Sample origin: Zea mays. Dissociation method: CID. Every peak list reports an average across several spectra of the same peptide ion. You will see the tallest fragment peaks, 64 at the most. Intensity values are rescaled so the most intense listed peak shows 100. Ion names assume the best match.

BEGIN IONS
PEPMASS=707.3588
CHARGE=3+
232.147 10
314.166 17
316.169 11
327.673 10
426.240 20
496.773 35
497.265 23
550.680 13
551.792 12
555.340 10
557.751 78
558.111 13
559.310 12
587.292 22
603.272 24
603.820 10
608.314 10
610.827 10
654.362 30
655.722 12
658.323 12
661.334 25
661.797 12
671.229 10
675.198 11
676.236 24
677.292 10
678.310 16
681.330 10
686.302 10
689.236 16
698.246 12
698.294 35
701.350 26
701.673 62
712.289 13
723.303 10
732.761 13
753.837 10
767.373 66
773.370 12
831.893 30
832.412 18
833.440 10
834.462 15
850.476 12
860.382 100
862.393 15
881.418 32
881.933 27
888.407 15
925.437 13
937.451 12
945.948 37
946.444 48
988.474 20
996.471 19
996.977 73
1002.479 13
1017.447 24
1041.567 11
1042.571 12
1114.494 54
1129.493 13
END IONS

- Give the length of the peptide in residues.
  19 residues long.

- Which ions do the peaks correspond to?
  496.77 = y9^2, 587.29 = b5, 603.82 = y11^2, 654.36 = y5, 661.33 = y12^2, 701.35 = precursor-H2O^3, 701.67 = precursor-NH3^3, 767.37 = y14^2, 773.37 = b15-H2O^2, 831.89 = y15^2, 833.44 = y7-NH3, 850.48 = y7, 881.42 = y16^2, 881.93 = y16^2 M+1, 945.95 = y17^2, 946.44 = y17^2 M+1, 996.47 = y18^2

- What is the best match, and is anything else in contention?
  1. KTEVEPDDVDAAPVPERPR - secure, 99%

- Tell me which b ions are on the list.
  b5.

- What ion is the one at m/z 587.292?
  m/z: 587.292 | Ion: b5 | Description: the first 5 residues (KTEVE), charge 1+